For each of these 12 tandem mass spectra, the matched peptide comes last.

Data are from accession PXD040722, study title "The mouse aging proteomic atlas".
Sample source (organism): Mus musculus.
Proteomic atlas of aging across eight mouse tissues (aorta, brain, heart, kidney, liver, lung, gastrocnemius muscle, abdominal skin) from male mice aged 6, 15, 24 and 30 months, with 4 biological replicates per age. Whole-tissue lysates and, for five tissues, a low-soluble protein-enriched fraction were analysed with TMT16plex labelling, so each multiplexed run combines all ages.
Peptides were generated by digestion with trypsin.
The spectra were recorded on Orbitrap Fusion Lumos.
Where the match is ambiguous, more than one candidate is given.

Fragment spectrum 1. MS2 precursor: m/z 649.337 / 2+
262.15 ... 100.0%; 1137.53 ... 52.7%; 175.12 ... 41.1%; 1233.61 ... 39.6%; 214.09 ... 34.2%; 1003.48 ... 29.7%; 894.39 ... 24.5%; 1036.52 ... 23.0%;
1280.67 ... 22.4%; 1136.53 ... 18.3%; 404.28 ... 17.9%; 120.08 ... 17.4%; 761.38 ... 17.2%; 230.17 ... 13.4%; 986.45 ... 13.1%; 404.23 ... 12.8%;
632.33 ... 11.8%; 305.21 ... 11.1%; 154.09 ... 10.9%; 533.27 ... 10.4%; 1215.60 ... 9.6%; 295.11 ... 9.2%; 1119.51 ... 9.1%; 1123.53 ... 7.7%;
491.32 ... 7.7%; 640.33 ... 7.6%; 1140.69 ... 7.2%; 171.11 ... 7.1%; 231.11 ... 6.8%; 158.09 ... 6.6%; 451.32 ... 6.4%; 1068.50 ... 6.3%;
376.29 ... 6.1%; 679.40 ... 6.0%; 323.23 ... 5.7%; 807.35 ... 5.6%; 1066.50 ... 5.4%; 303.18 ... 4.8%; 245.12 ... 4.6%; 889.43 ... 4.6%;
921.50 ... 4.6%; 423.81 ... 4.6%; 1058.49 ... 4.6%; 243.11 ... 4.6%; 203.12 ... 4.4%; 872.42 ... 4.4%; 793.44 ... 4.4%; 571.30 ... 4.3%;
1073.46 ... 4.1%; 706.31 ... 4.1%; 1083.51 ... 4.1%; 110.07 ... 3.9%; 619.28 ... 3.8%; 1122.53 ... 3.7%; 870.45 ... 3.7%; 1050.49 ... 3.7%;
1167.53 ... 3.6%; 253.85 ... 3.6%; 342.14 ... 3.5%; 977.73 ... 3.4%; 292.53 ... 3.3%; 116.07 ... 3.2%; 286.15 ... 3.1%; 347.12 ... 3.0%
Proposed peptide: [TMTpro]-VSTSGGQDSR - 0.99
Residues the ladder does not order: none
Ion assignments: 158.09 is y1-NH3+, 175.12 is y1+, 243.11 is int. GGQ, 245.12 is y2-NH3+, 262.15 is y2+, 305.21 is intact tag, 376.29 is a1+, 404.28 is b1+, 491.32 is b2+, 619.28 is y6+, 640.33 is parent-H2O++, 679.40 is b4+, 706.31 is y7+, 793.44 is b6+, 807.35 is y8+, 894.39 is y9+, 921.50 is b7+, 1036.52 is b8+

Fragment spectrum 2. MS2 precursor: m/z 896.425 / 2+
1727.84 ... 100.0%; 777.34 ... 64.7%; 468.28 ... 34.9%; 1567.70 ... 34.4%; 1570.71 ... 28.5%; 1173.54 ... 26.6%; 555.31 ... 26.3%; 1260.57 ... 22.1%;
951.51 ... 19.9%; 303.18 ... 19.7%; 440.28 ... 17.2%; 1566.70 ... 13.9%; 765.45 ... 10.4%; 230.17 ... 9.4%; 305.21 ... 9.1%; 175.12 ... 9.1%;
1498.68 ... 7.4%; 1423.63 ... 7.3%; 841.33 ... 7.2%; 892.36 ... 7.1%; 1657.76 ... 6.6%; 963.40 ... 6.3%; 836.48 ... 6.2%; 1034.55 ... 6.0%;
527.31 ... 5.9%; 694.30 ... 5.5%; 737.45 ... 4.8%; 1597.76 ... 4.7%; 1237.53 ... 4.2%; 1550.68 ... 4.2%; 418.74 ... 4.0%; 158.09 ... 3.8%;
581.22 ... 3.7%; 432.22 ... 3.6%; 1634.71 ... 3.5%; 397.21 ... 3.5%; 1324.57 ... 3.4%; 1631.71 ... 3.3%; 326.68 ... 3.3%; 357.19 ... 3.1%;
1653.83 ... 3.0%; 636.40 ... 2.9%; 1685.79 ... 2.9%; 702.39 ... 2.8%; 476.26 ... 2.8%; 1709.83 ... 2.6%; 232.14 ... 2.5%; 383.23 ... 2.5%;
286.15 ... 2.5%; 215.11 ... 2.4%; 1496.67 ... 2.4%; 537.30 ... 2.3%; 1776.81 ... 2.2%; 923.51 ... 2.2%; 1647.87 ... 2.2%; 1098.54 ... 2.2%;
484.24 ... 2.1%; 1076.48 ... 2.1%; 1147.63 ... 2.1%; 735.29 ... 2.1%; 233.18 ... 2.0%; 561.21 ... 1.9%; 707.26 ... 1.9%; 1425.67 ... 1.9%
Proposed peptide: [+304.2071]-YSPIADM[+15.9949]LC[+45.9877]EAGR - 0.90
Ion assignments: 158.09 is y1-NH3+, 175.12 is y1+, 215.11 is y2-NH3+, 232.14 is y2+, 286.15 is y3-NH3+, 303.18 is y3+, 305.21 is intact tag, 397.21 is int. PIAD, 432.22 is y4+, 440.28 is a1+, 468.28 is b1+, 527.31 is a2+, 537.30 is b2-H2O+, 555.31 is b2+, 581.22 is y5+, 694.30 is y6+, 737.45 is a4+, 765.45 is b4+, 777.34 is y7-CH4SO+, 836.48 is b5+, 841.33 is y7+, 892.36 is y8-CH4SO+, 923.51 is a6+, 951.51 is b6+, 963.40 is y9-CH4SO+, 1034.55 is b7-CH4SO+, 1076.48 is y10-CH4SO+, 1098.54 is b7+, 1147.63 is b8-CH4SO+, 1173.54 is y11-CH4SO+, 1237.53 is y11+, 1260.57 is y12-CH4SO+, 1324.57 is y12+, 1425.67 is b10-CH4SO+

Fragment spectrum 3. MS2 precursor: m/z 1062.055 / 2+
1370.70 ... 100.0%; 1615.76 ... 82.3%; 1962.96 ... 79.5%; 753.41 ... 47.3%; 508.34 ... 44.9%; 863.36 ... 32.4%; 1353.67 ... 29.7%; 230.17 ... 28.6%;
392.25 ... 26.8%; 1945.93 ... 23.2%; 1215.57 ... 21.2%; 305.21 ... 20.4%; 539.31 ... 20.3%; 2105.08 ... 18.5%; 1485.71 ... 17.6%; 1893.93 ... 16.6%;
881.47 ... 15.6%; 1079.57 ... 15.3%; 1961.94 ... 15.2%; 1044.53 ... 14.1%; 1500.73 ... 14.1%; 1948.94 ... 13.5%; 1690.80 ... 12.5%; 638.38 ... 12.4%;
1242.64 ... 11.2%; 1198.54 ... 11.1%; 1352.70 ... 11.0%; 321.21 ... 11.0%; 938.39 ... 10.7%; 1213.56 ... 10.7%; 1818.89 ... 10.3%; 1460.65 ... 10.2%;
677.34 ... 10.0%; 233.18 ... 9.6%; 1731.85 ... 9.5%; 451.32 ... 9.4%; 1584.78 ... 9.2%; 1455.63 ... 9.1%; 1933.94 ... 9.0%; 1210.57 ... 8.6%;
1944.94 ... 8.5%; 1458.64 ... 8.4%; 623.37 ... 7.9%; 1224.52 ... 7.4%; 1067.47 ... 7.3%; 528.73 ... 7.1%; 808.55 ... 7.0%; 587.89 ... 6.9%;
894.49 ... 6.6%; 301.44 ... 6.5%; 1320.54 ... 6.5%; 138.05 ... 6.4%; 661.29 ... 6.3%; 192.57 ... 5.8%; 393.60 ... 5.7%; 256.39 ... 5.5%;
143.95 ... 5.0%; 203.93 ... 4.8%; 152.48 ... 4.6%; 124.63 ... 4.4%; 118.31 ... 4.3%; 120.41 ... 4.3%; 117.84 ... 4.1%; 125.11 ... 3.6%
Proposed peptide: [TMTpro]-SFVDQYGQRDDGK[TMTpro] - 0.99
Residues the ladder does not order: G7-Q8, R9-D10
Ion assignments: 305.21 is intact tag, 392.25 is b1+, 451.32 is y1+, 508.34 is y2+, 539.31 is b2+, 623.37 is y3+, 638.38 is b3+, 677.34 is y9-NH3++, 753.41 is b4+, 881.47 is b5+, 894.49 is y5+, 1044.53 is b6+, 1079.57 is y7+, 1242.64 is y8+, 1353.67 is y9-NH3+, 1370.70 is y9+, 1485.71 is y10+, 1500.73 is b10+, 1584.78 is y11+, 1615.76 is b11+, 1731.85 is y12+

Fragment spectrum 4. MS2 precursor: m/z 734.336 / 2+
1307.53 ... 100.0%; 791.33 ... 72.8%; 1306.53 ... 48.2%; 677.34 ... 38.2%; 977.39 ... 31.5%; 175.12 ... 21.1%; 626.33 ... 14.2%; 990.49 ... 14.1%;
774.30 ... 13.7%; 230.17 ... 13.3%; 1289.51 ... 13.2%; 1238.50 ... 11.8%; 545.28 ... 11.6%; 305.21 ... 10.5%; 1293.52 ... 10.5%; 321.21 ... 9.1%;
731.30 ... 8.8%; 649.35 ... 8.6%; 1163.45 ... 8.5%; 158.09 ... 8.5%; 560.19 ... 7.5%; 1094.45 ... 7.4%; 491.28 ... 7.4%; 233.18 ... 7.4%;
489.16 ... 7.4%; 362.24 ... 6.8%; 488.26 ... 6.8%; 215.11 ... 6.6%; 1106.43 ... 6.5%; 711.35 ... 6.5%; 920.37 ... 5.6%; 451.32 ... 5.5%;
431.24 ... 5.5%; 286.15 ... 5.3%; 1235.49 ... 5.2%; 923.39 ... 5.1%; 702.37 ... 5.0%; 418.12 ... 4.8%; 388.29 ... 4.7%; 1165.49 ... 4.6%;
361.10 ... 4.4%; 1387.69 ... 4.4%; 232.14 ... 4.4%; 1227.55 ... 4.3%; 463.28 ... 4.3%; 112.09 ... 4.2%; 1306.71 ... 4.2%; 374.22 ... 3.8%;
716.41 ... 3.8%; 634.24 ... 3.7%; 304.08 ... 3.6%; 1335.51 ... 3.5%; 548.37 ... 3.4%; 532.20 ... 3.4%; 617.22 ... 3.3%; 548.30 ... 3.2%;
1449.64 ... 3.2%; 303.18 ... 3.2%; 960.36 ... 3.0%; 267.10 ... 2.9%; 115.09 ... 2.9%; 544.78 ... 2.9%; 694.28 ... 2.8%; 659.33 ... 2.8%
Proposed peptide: [+304.2071]-GEGEPC[+45.9877]GGGAAGR - 0.90
Ion assignments: 112.09 is imm. R-NH3, 158.09 is y1-NH3+, 175.12 is y1+, 215.11 is y2-NH3+, 232.14 is y2+, 286.15 is y3-NH3+, 303.18 is y3+, 304.08 is int. PC[+45.9877]G, 305.21 is intact tag, 361.10 is int. PC[+45.9877]GG, 362.24 is b1+, 374.22 is y4+, 418.12 is int. PC[+45.9877]GGG, 431.24 is y5+, 463.28 is a2+, 488.26 is y6+, 489.16 is int. PC[+45.9877]GGGA, 491.28 is b2+, 545.28 is y7+, 548.30 is b3+, 649.35 is a4+, 659.33 is b4-H2O+, 677.34 is b4+, 694.28 is y8+, 774.30 is y9-NH3+, 791.33 is y9+, 920.37 is y10+, 923.39 is b6+, 960.36 is y11-NH3+, 977.39 is y11+, 1094.45 is b9+, 1106.43 is y12+, 1165.49 is b10+

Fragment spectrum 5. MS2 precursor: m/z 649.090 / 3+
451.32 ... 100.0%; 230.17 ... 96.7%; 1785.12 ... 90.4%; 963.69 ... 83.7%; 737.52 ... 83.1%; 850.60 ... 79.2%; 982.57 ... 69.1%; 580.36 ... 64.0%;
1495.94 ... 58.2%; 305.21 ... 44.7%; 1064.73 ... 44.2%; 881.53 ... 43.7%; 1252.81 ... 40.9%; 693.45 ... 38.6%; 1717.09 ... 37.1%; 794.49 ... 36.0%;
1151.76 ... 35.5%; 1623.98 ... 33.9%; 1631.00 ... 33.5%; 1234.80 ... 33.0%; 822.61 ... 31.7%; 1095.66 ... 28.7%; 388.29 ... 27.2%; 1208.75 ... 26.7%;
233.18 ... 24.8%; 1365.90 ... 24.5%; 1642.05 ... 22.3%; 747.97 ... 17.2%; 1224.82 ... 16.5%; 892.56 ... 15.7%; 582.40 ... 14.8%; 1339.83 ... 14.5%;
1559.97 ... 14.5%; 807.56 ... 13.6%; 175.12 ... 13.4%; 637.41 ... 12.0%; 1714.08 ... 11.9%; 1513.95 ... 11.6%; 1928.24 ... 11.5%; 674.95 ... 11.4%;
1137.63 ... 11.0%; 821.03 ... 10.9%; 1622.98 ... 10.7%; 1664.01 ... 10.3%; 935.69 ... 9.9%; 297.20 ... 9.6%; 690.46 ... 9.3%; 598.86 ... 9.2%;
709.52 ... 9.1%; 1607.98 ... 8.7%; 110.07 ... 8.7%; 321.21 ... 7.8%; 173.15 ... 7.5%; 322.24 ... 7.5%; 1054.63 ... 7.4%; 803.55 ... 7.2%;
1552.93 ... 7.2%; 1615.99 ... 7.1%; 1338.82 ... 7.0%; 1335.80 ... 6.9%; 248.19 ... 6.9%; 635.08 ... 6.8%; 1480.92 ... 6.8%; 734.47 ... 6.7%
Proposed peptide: [TMTpro]-K[TMTpro]IITSTLEK[TMTpro] - 0.99
Residues the ladder does not order: none
Ion assignments: 305.21 is intact tag, 451.32 is y1+, 580.36 is y2+, 693.45 is y3+, 709.52 is a1+, 737.52 is b1+, 747.97 is b8++, 794.49 is y4+, 822.61 is a2+, 850.60 is b2+, 881.53 is y5+, 935.69 is a3+, 963.69 is b3+, 982.57 is y6+, 1064.73 is b4+, 1095.66 is y7+, 1151.76 is b5+, 1208.75 is y8+, 1224.82 is a6+, 1234.80 is b6-H2O+, 1252.81 is b6+, 1365.90 is b7+

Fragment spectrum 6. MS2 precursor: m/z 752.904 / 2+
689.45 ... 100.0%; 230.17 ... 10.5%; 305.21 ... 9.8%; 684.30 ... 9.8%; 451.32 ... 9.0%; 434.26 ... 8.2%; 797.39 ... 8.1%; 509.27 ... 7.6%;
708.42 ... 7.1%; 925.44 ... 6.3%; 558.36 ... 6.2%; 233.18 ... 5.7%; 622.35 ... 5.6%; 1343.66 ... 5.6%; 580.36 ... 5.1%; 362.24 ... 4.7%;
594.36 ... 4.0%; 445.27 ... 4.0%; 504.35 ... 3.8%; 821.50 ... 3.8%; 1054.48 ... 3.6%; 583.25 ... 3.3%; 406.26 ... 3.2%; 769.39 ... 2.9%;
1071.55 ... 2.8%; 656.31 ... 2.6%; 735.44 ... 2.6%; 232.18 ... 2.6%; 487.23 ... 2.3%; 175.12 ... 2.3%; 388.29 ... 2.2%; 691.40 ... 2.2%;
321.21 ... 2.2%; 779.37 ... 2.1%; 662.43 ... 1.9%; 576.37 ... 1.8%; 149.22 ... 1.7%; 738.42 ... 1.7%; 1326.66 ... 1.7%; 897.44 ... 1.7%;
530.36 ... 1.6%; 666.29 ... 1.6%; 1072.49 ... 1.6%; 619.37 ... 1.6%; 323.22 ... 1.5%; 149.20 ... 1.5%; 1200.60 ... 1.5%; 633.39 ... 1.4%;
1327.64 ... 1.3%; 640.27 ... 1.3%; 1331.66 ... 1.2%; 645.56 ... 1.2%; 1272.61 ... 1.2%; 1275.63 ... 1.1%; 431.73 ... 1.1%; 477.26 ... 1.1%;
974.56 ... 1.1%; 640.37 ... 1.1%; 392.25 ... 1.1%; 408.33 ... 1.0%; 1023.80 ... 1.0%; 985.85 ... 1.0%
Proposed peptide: [+304.2071]-EC[+45.9877]TIQEK[+304.2071] - 0.90
Ion assignments: 305.21 is intact tag, 406.26 is a1+, 434.26 is b1+, 451.32 is y1+, 580.36 is y2+, 583.25 is b2+, 656.31 is a3+, 666.29 is b3-H2O+, 684.30 is b3+, 691.40 is y3-NH3+, 708.42 is y3+, 769.39 is a4+, 779.37 is b4-H2O+, 797.39 is b4+, 821.50 is y4+, 925.44 is b5+, 1054.48 is b6+, 1071.55 is y6+

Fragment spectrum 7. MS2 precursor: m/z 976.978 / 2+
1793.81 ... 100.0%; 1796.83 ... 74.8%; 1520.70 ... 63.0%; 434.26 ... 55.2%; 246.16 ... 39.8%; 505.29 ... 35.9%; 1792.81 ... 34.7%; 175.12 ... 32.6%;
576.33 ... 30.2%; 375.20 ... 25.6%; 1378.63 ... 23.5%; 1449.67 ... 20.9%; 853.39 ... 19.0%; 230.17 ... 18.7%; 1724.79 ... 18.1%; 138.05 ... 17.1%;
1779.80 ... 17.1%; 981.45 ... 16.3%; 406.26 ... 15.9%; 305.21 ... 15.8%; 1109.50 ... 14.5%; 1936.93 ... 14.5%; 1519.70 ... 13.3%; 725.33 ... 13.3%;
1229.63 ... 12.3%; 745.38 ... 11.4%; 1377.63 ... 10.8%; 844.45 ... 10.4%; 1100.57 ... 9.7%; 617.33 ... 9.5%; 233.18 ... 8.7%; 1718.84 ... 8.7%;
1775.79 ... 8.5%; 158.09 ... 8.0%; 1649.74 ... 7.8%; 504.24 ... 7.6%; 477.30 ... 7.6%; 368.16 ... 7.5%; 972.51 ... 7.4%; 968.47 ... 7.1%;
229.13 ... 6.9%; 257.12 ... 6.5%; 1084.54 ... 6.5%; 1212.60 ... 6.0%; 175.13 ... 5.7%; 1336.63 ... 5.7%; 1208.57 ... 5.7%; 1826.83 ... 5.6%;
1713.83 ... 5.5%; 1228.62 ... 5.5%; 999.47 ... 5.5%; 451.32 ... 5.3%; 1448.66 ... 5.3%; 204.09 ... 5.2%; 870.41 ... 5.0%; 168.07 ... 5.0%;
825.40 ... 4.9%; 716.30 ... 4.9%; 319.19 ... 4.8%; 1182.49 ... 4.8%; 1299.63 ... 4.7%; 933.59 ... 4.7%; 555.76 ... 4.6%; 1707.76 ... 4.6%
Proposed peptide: [+304.2071]-EAAC[+45.9877]QQQVQIEEAR - 0.90
Ion assignments: 158.09 is y1-NH3+, 175.12 is y1+, 229.13 is y2-NH3+, 246.16 is y2+, 257.12 is int. QQ, 305.21 is intact tag, 375.20 is y3+, 406.26 is a1+, 434.26 is b1+, 477.30 is a2+, 504.24 is y4+, 505.29 is b2+, 576.33 is b3+, 617.33 is y5+, 725.33 is b4+, 745.38 is y6+, 825.40 is a5+, 844.45 is y7+, 853.39 is b5+, 968.47 is parent-NH3++, 972.51 is y8+, 981.45 is b6+, 1100.57 is y9+, 1109.50 is b7+, 1208.57 is b8+, 1228.62 is y10+, 1336.63 is b9+, 1377.63 is y11+, 1448.66 is y12+, 1519.70 is y13+

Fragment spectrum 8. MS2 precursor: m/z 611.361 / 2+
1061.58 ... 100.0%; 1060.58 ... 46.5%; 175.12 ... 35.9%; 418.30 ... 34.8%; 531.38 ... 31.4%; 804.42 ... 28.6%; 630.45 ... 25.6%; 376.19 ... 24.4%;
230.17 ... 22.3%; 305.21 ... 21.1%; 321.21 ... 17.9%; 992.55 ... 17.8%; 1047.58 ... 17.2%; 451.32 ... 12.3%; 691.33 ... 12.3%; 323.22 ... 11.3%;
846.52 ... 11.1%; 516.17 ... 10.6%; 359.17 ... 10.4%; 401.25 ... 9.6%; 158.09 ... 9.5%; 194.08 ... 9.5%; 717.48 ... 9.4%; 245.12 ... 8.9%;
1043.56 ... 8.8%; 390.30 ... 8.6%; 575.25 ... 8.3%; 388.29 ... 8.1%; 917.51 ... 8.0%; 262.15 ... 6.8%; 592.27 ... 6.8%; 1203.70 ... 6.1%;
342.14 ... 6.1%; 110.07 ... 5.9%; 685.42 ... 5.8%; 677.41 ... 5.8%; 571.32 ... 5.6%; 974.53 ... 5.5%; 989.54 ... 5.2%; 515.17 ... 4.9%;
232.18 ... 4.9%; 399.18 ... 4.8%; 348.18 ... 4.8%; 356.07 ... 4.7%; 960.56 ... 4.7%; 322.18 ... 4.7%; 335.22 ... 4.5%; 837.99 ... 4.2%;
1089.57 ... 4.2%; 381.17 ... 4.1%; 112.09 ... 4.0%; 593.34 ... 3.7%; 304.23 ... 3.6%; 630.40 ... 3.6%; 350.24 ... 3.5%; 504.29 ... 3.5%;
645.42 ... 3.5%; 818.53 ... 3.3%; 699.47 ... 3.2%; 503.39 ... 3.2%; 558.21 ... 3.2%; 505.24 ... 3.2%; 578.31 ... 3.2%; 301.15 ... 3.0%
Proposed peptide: [TMTpro]-LLVSENSR - 0.99
Residues the ladder does not order: none
Ion assignments: 112.09 is imm. R-NH3, 158.09 is y1-NH3+, 175.12 is y1+, 245.12 is y2-NH3+, 262.15 is y2+, 305.21 is intact tag, 359.17 is y3-NH3+, 376.19 is y3+, 390.30 is a1+, 418.30 is b1+, 503.39 is a2+, 505.24 is y4+, 531.38 is b2+, 592.27 is y5+, 630.45 is b3+, 691.33 is y6+, 699.47 is b4-H2O+, 717.48 is b4+, 804.42 is y7+, 818.53 is a5+, 846.52 is b5+, 960.56 is b6+

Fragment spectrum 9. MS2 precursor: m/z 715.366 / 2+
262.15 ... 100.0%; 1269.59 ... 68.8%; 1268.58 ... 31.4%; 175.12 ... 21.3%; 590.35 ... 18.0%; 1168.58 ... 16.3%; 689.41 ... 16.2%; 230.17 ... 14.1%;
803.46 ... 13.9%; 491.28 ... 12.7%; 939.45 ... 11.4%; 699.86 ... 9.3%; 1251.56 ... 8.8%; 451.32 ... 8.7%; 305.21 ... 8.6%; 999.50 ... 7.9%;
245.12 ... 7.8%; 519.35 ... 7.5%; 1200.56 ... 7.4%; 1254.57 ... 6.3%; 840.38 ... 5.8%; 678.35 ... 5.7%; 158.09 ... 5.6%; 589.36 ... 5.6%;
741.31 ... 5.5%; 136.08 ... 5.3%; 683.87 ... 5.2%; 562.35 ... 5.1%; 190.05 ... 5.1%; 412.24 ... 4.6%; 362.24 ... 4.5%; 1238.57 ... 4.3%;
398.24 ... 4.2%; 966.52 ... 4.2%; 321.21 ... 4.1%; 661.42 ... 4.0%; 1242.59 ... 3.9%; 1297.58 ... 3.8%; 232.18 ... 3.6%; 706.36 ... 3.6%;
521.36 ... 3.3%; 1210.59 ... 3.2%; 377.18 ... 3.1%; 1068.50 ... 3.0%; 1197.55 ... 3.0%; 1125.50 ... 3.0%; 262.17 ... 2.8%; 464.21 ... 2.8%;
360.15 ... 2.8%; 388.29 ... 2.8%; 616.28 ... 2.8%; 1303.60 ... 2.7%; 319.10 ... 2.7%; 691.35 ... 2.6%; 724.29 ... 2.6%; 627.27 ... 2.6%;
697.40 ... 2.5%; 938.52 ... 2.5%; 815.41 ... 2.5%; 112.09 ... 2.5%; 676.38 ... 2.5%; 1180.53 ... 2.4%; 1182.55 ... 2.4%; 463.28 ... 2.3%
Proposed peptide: [TMTpro]-GEVVNYSDSR - 0.99
Residues the ladder does not order: none
Ion assignments: 112.09 is imm. R-NH3, 136.08 is imm. Y, 158.09 is y1-NH3+, 175.12 is y1+, 245.12 is y2-NH3+, 262.15 is y2+, 305.21 is intact tag, 360.15 is y3-NH3+, 362.24 is b1+, 377.18 is y3+, 463.28 is a2+, 464.21 is y4+, 491.28 is b2+, 562.35 is a3+, 590.35 is b3+, 627.27 is y5+, 661.42 is a4+, 689.41 is b4+, 706.36 is parent-H2O++, 724.29 is y6-NH3+, 741.31 is y6+, 803.46 is b5+, 840.38 is y7+, 938.52 is a6+, 939.45 is y8+, 966.52 is b6+, 1068.50 is y9+, 1168.58 is b8+

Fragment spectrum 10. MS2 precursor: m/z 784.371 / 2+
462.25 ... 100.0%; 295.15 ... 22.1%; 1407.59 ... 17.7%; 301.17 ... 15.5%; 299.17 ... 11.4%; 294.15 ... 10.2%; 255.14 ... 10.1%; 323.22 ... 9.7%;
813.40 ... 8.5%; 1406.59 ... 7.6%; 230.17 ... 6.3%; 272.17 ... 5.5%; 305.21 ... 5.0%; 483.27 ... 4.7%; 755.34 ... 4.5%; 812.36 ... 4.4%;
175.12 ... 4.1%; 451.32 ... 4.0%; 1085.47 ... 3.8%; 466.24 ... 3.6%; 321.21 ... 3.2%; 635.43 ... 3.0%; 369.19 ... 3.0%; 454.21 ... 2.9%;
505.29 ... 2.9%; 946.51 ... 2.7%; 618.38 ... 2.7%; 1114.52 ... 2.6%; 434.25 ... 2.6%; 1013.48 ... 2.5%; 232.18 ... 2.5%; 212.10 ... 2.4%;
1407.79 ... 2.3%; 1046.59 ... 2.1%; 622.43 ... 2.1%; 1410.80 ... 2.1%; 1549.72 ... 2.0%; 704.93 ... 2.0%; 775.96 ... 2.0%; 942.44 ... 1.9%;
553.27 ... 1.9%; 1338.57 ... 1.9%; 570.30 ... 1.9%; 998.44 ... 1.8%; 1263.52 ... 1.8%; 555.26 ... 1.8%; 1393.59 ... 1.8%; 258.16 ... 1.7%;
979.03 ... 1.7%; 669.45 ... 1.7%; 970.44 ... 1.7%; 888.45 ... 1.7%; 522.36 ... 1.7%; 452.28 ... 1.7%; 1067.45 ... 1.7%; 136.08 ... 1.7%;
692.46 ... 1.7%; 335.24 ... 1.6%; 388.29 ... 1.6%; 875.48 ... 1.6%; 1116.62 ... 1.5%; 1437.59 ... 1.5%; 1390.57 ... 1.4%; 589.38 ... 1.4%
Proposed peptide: [+304.2071]-C[+45.9877]TAEGWSPNPR - 0.90
Ion assignments: 175.12 is y1+, 255.14 is y2-NH3+, 272.17 is y2+, 305.21 is intact tag, 369.19 is y3-NH3+, 454.21 is b1+, 466.24 is y4-NH3+, 483.27 is y4+, 553.27 is y5-NH3+, 555.26 is b2+, 570.30 is y5+, 755.34 is b4+, 812.36 is b5+, 813.40 is y7+, 942.44 is y8+, 970.44 is a6+, 998.44 is b6+, 1013.48 is y9+, 1067.45 is b7-H2O+, 1085.47 is b7+, 1114.52 is y10+

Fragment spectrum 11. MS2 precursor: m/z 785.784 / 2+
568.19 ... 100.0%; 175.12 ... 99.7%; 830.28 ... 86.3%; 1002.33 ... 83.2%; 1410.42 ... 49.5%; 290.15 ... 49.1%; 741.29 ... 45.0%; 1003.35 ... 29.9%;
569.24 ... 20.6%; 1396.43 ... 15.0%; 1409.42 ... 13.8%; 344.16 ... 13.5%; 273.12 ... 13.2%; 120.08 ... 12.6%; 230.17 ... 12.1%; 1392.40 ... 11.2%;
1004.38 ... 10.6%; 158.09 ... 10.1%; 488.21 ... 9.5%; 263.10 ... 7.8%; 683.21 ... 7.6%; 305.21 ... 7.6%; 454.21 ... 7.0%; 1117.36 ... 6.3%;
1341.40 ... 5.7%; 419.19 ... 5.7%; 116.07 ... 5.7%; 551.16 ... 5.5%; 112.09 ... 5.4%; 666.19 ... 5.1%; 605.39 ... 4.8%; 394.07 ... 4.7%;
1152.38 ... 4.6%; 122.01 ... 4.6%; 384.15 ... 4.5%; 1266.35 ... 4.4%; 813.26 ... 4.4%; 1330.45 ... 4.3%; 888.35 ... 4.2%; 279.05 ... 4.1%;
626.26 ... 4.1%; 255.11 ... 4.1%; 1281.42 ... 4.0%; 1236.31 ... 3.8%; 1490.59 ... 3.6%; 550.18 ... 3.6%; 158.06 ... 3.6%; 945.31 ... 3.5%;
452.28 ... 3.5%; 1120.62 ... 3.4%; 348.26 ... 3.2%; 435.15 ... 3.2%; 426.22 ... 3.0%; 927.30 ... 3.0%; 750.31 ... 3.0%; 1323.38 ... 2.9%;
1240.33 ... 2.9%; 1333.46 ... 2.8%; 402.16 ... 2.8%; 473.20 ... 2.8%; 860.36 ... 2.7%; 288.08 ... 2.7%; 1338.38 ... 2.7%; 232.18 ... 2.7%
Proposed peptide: [+304.2071]-C[+45.9877]DGDFDC[+45.9877]EDR - 0.90
Ion assignments: 112.09 is imm. R-NH3, 120.08 is imm. F, 158.09 is y1-NH3+, 175.12 is y1+, 263.10 is int. DF, 273.12 is y2-NH3+, 279.05 is int. C[+45.9877]E, 288.08 is int. DGD, 290.15 is y2+, 305.21 is intact tag, 394.07 is int. DC[+45.9877]E, 402.16 is y3-NH3+, 419.19 is y3+, 426.22 is a1+, 435.15 is int. DGDF, 454.21 is b1+, 550.18 is y4-H2O+, 551.16 is y4-NH3+, 568.19 is y4+, 569.24 is b2+, 626.26 is b3+, 666.19 is y5-NH3+, 683.21 is y5+, 741.29 is b4+, 813.26 is y6-NH3+, 830.28 is y6+, 860.36 is a5+, 888.35 is b5+, 927.30 is y7-H2O+, 945.31 is y7+, 1002.33 is y8+, 1117.36 is y9+, 1152.38 is b7+, 1281.42 is b8+

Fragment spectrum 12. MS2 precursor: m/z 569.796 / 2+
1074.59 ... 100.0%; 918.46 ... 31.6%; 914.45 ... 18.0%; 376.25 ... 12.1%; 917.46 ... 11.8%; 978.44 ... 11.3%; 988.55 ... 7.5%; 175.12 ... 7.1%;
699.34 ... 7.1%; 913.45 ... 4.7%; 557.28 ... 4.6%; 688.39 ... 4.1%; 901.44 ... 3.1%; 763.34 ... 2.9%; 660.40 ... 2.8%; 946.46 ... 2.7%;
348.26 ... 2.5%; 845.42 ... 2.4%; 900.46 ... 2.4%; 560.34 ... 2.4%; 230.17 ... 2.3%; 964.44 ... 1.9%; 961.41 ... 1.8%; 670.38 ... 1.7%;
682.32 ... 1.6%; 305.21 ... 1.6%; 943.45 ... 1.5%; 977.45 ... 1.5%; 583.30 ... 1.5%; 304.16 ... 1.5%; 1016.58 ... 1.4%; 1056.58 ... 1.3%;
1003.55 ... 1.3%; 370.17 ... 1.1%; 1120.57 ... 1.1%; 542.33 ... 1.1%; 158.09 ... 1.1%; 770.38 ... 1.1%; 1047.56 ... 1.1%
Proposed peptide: [TMTpro]-APSQM[Oxidation]ER - 0.90
Residues the ladder does not order: P2-S3
Ion assignments: 158.09 is y1-NH3+, 175.12 is y1+, 304.16 is y2+, 305.21 is intact tag, 348.26 is a1+, 376.25 is b1+, 542.33 is b3-H2O+, 560.34 is b3+, 660.40 is a4+, 670.38 is b4-H2O+, 688.39 is b4+, 699.34 is y6-CH4SO+, 763.34 is y6+, 946.46 is b6-H2O+